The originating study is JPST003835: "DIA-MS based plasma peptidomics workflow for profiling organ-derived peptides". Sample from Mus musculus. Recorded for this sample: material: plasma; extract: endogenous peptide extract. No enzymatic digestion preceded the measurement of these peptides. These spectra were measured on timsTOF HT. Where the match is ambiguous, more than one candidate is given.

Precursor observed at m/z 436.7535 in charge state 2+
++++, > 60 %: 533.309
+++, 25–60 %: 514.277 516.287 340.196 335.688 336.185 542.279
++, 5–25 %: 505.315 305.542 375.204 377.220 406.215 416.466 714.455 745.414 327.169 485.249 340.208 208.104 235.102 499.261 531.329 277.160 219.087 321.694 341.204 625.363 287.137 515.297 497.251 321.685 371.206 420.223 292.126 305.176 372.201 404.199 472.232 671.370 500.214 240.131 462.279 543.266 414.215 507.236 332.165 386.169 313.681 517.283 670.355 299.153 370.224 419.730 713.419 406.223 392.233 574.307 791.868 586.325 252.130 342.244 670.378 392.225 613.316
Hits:
1) KGAYIHAL (prob. 0.85)
PTMs: none
Elemental formula: C41H65N11O10
Mass error: +1.0 ppm
Matched intensity: 32%
Organism: Mus musculus
Neutral mass: 871.492 Da
Order not shown by the fragments: K1-Y4
Labelled peaks: 340.196 [y3], 420.223 [b4], 533.309 [b5], 670.378 [b6], 335.688 [b6²⁺], 371.206 [b7²⁺], 240.131 [b3-NH3], 515.297 [b5-H2O], 516.287 [b5-NH3], 327.169 [b6-NH3²⁺], 505.315 [a5], 414.215 [int(YIH)], 485.249 [int(AYIH)]